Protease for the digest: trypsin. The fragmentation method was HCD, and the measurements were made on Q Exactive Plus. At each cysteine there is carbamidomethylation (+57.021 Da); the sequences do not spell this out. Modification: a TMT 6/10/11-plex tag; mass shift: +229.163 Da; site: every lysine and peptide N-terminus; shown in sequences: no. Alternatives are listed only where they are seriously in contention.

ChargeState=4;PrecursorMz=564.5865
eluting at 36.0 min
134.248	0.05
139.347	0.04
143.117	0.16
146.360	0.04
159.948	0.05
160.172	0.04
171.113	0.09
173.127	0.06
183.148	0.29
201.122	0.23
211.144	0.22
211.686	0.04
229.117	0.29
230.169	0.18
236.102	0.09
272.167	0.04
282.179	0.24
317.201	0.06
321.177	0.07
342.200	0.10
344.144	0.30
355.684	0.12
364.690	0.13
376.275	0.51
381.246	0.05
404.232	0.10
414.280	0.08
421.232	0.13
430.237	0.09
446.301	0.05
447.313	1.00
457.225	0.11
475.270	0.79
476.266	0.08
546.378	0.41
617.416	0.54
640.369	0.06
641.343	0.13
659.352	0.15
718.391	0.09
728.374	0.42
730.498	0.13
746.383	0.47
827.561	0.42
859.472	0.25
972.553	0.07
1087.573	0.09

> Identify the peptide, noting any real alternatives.
SSAPSSLLDLDIPLAVAK
Estimated confidence: firm

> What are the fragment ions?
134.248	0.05 ?
139.347	0.04 ?
143.117	0.16 int. AV-CO
146.360	0.04 ?
159.948	0.05 ?
160.172	0.04 ?
171.113	0.09 int. AV
173.127	0.06 int. SL-CO
183.148	0.29 int. IP-CO
201.122	0.23 int. SL
211.144	0.22 int. IP
211.686	0.04 ?
229.117	0.29 int. LD
230.169	0.18 whole tag
236.102	0.09 ?
272.167	0.04 ?
282.179	0.24 int. PLA
317.201	0.06 b1
321.177	0.07 ?
342.200	0.10 int. LLD
344.144	0.30 int. DLD
355.684	0.12 ?
364.690	0.13 ?
376.275	0.51 y1
381.246	0.05 int. PLAV
404.232	0.10 b2
414.280	0.08 y6 2+
421.232	0.13 ?
430.237	0.09 ?
446.301	0.05 ?
447.313	1.00 y2
457.225	0.11 int. LDLD
475.270	0.79 b3
476.266	0.08 ?
546.378	0.41 y3
617.416	0.54 y4
640.369	0.06 ?
641.343	0.13 b5-H2O
659.352	0.15 b5
718.391	0.09 a6
728.374	0.42 b6-H2O
730.498	0.13 y5
746.383	0.47 b6
827.561	0.42 y6
859.472	0.25 b7
972.553	0.07 b8
1087.573	0.09 b9

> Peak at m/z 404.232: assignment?
It is b2 at m/z 404.232: the first 2 residues (SS), charge 1+.